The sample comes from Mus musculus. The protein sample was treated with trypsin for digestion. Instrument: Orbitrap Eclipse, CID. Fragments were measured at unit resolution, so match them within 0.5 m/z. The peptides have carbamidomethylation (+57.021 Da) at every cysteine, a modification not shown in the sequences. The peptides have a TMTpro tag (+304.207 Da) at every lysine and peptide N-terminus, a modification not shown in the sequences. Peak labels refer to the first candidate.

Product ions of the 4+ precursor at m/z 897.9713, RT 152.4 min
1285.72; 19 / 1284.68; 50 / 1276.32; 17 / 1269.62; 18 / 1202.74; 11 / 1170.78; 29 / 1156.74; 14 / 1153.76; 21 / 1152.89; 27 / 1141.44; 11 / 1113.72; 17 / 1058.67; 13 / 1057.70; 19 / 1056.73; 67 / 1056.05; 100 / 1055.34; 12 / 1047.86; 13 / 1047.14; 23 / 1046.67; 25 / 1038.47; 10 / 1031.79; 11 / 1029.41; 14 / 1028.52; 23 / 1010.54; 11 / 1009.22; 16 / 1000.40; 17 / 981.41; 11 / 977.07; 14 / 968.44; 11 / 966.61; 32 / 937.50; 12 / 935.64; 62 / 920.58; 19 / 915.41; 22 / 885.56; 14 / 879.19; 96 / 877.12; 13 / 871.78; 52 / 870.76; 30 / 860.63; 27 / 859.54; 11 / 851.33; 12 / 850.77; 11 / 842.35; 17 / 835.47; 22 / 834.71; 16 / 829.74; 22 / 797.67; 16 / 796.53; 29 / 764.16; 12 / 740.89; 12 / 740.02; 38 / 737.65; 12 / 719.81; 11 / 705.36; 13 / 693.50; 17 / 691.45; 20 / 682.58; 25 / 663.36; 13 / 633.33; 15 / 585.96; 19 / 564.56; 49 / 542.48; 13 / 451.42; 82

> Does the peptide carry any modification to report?
No, none.

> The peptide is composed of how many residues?
26 residues.

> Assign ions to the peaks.
451.42	y1
564.56	y2
693.50	y3
937.50	y5
1038.47	y6
740.02	y10++
966.61	y14++
633.33	b4
796.53	b5
1170.78	b8
1284.68	b9
879.19	b13++
935.64	b14++
1056.05	b16++
1113.72	b17++
1276.32	b20++
920.58	y5-NH3
797.67	b5 isotope
1285.72	b9 isotope

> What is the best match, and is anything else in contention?
PGSSYFNLNPFEVLQIDPEVTDEEIK
ID confidence: very strong
Also possible: n/a

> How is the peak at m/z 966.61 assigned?
Peak m/z 966.61 -> y14++: the last 14 residues (VLQIDPEVTDEEIK), charge 2+.

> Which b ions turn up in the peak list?
b4, b5, b8, b9, b13, b14, b16, b17 and b20.

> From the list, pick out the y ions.
y1, y2, y3, y5, y6, y10 and y14.